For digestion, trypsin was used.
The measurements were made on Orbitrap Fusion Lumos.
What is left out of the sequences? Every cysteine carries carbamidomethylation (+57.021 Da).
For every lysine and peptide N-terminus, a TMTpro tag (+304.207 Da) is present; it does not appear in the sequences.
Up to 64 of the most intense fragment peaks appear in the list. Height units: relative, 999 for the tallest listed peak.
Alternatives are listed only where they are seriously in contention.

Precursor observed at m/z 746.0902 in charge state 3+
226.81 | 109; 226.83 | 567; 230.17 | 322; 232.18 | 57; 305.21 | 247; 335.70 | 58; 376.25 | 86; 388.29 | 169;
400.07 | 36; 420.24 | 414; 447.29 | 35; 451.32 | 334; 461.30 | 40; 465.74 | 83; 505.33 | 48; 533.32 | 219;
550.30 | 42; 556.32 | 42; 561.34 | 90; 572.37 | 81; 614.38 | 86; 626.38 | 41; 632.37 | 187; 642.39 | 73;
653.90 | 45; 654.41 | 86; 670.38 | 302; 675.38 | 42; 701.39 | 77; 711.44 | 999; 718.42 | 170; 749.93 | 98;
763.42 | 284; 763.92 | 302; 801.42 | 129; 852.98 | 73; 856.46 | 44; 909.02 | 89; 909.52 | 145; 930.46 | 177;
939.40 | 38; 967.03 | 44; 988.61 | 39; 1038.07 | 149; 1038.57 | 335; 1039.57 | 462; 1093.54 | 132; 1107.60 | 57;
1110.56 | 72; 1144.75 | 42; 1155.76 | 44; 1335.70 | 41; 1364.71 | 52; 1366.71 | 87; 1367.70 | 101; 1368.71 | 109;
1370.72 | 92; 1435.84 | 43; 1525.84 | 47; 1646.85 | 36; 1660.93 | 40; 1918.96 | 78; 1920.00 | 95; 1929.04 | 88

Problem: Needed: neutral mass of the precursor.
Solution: 2235.249 Da, the result of (m/z minus 1.00728) times 3.

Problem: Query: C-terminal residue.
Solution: The residue is lysine (K).

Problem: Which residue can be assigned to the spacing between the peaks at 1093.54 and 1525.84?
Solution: Gap of 432.30 observed, consistent with residue mass 432.30 for lysine (K) with a TMTpro tag.

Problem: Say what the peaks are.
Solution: 451.32 is y1 +K, 614.38 is y2 +Y, 711.44 is y3 +P, 572.37 is y4^2 +K, 653.90 is y5^2 +Y, 1435.84 is y6 +E, 718.42 is y6^2, 909.02 is y9^2 +LHM, 420.24 is b1 +D, 533.32 is b2 +L, 670.38 is b3 +H, 335.70 is b3^2, 801.42 is b4 +M, 930.46 is b5 +E, 465.74 is b5^2, 1093.54 is b6 +Y, 1525.84 is b7 +K, 763.42 is b7^2, 505.33 is a2, 642.39 is a3, 856.46 is int. MEYK, 305.21 is tag ion, 763.92 is b7^2 iso1, 909.52 is y9^2 iso1

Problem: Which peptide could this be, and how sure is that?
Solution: {"DLHMEYKPYK": "99%"}

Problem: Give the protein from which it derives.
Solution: Alanine dehydrogenase (alaDH, Q6MKC3), residues 358 to 367.

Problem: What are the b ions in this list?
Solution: b1, b2, b3, b4, b5, b6 and b7.

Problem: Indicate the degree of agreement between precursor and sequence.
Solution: The expected m/z is 746.0921, making the error -2.5 ppm.